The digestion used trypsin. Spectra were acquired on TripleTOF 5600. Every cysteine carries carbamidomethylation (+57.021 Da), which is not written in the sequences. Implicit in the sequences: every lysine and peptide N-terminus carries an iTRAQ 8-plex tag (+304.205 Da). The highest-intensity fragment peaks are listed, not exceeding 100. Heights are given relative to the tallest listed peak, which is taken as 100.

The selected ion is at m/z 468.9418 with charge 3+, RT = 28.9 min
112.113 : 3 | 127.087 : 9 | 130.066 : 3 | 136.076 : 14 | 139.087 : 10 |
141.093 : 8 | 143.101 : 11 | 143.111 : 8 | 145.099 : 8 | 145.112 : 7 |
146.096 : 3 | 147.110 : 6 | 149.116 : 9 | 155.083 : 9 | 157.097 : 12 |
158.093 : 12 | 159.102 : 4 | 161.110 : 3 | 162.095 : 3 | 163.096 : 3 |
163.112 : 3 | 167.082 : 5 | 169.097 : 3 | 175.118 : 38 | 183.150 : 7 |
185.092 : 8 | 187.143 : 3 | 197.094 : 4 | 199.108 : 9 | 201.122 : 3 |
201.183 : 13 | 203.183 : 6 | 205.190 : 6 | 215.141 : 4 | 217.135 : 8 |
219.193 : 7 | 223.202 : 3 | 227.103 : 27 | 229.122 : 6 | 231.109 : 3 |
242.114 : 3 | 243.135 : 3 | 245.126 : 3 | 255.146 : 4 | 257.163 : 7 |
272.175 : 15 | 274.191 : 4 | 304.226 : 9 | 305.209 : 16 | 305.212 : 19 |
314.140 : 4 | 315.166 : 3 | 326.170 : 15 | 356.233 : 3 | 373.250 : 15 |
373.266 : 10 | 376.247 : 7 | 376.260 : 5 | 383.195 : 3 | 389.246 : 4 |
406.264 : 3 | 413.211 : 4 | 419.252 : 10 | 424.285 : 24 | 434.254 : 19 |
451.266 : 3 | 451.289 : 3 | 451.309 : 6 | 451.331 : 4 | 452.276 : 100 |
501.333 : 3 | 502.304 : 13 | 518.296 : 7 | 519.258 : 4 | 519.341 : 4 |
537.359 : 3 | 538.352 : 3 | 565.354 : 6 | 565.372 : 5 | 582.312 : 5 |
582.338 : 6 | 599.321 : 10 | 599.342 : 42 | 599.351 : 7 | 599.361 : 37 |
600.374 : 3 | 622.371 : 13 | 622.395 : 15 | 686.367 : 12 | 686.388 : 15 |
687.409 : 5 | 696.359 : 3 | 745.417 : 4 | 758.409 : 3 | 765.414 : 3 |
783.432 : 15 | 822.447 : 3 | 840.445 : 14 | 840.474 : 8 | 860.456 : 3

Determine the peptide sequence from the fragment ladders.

The precursor at m/z 468.9418, charge 3+, has a neutral mass of 1403.804 Da.

y ions: C-terminus first, starting mass water plus a proton (19.018):
y1 175.118: +156.100 = R
y2 274.191: +99.073 = V
y3 373.250: +99.059 = V
y4 502.304: +129.054 = E
y5 599.351: +97.047 = P
y6 686.388: +87.037 = S
y7 783.432: +97.044 = P
y8 840.445: +57.013 = G
Interval from the last y ion to the full peptide (MH+): 564.37 = maybe F + L/I, after taking off the terminal +304.21; order not shown

For the b series, read from the N-terminus and start from a proton (1.007):
b1 452.276: +451.269 = F with the terminal +304.21
b2 565.372: +113.096 = L/I
b3 622.395: +57.023 = G

Sequence matched: FIGPSPEVVR (theoretical mass 1403.808 Da). The ladders do not distinguish L from I.

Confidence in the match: secure
Marked peaks: 158.09 y1-NH3; 175.12 y1; 242.11 int(GPS); 243.14 y4-NH3 2+; 257.16 y2-NH3; 274.19 y2; 305.21 intact tag; 326.17 int(PEV); 356.23 y3-NH3; 373.25 y3; 424.29 a1; 452.28 b1; 502.30 y4; 565.37 b2; 599.35 y5; 622.40 b3; 686.39 y6; 765.41 y7-H2O; 783.43 y7; 822.45 y8-H2O; 840.45 y8